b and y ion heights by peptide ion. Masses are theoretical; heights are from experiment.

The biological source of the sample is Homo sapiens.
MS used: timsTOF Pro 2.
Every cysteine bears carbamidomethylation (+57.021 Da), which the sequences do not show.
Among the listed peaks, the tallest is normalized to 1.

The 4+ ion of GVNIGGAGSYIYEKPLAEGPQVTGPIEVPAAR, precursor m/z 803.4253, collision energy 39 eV
257.16/0.405 [y5 2+]; 271.14/0.664 [b3]; 384.22/0.741 [b4]; 414.25/0.776 [y4]; 426.75/0.405 [y8 2+]
441.25/0.181 [b5]; 455.26/0.414 [y9 2+]; 498.27/0.466 [b6]; 505.79/0.095 [y10 2+]; 513.31/0.715 [y5]
569.30/0.345 [b7]; 642.36/1.000 [y6]; 667.88/0.224 [y13 2+]; 713.36/0.241 [b9]; 755.44/0.422 [y7]
852.49/0.474 [y8]; 876.42/0.233 [b10]; 909.52/0.957 [y9]; 989.51/0.086 [b11]; 1010.56/0.543 [y10]
1051.53/0.483 [b21 2+]; 1109.63/0.293 [y11]; 1111.59/0.396 [y21 2+]; 1249.67/0.595 [y23 2+]; 1391.76/0.259 [y14]

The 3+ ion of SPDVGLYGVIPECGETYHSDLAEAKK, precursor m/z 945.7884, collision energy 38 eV
300.12/0.365 [b3]; 346.24/0.346 [y3]; 399.19/0.510 [b4]; 456.21/0.125 [b5]; 569.29/1.000 [b6]
631.82/0.106 [y11 2+]; 659.41/0.500 [y6]; 732.36/0.096 [b7]; 789.38/0.250 [b8]; 861.47/0.202 [y8]
888.45/0.279 [b9]; 917.92/0.471 [y16 2+]; 974.46/0.212 [y17 2+]; 1001.53/0.106 [b10]; 1023.99/0.490 [y18 2+]
1052.50/0.461 [y19 2+]; 1098.58/0.250 [b11]; 1134.04/0.221 [y20 2+]; 1181.04/0.452 [b22 2+]; 1190.58/0.510 [y21 2+]
1219.09/0.202 [y22 2+]; 1326.14/0.144 [y24 2+]; 1345.13/0.125 [b25 2+]

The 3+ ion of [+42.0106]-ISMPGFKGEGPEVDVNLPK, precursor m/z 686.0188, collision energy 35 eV
244.17/0.816 [y2]; 357.25/0.609 [y3]; 471.29/0.425 [y4]; 505.78/0.896 [y9 2+]; 523.75/0.494 [b10 2+]
534.29/0.264 [y10 2+]; 570.36/0.586 [y5]; 675.32/0.310 [b6]; 685.39/0.839 [y6]; 686.33/0.701 [b13 2+]
784.46/0.667 [y7]; 793.38/1.000 [b15 2+]; 850.40/0.126 [b16 2+]; 907.46/0.506 [y17 2+]; 913.50/0.701 [y8]
989.48/0.115 [b9]; 1010.55/0.115 [y9]; 1067.57/0.678 [y10]; 1196.62/0.322 [y11]

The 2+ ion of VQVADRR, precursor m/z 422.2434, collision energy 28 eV
228.13/0.604 [b2]; 327.20/0.442 [b3]; 331.22/0.698 [y2]; 398.24/0.686 [b4]; 446.25/0.140 [y3]
513.27/0.791 [b5]; 517.28/0.140 [y4]; 616.35/1.000 [y5]; 744.41/0.453 [y6]

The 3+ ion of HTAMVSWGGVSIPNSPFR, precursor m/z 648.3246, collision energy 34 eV
239.11/0.173 [b2]; 310.15/0.058 [b3]; 314.15/0.055 [b6 2+]; 359.19/0.150 [y6 2+]; 419.24/0.188 [y3]
441.19/0.123 [b4]; 506.27/0.100 [y4]; 540.26/0.140 [b5]; 557.26/0.058 [b11 2+]; 620.32/0.231 [y5]
627.29/0.253 [b6]; 702.36/0.098 [y13 2+]; 717.37/1.000 [y6]; 719.35/0.085 [b14 2+]; 813.37/0.053 [b7]
830.45/0.025 [y7]; 870.39/0.033 [b8]; 917.48/0.291 [y8]; 927.41/0.178 [b9]; 1016.55/0.025 [y9]
1026.48/0.025 [b10]; 1073.57/0.125 [y10]; 1113.51/0.098 [b11]; 1130.60/0.058 [y11]; 1226.60/0.083 [b12]

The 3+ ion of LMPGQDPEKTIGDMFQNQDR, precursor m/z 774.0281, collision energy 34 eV
245.13/0.504 [b2]; 290.15/0.469 [y2]; 404.19/0.434 [y6 2+]; 418.20/0.540 [y3]; 469.71/0.089 [y7 2+]
527.26/0.487 [b5]; 532.25/0.620 [y4]; 549.27/0.186 [b10 2+]; 555.74/0.460 [y9 2+]; 612.28/0.478 [y10 2+]
634.32/0.221 [b12 2+]; 660.31/0.770 [y5]; 691.83/0.212 [b13 2+]; 726.85/0.345 [y12 2+]; 807.37/0.620 [y6]
830.89/0.451 [b15 2+]; 839.90/1.000 [y14 2+]; 897.41/0.398 [y15 2+]; 938.41/0.425 [y7]; 989.95/0.336 [y17 2+]
1038.48/0.832 [y18 2+]; 1053.44/0.310 [y8]; 1104.00/0.593 [y19 2+]; 1110.46/0.699 [y9]; 1210.61/0.106 [b11]
1223.55/0.097 [y10]; 1324.59/0.363 [y11]; 1513.70/0.089 [b14]

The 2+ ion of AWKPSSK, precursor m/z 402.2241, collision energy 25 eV
234.14/0.343 [y2]; 258.12/0.248 [b2]; 321.18/0.438 [y3]; 418.23/1.000 [y4]; 546.32/0.387 [y5]
570.30/0.182 [b5]; 732.40/0.438 [y6]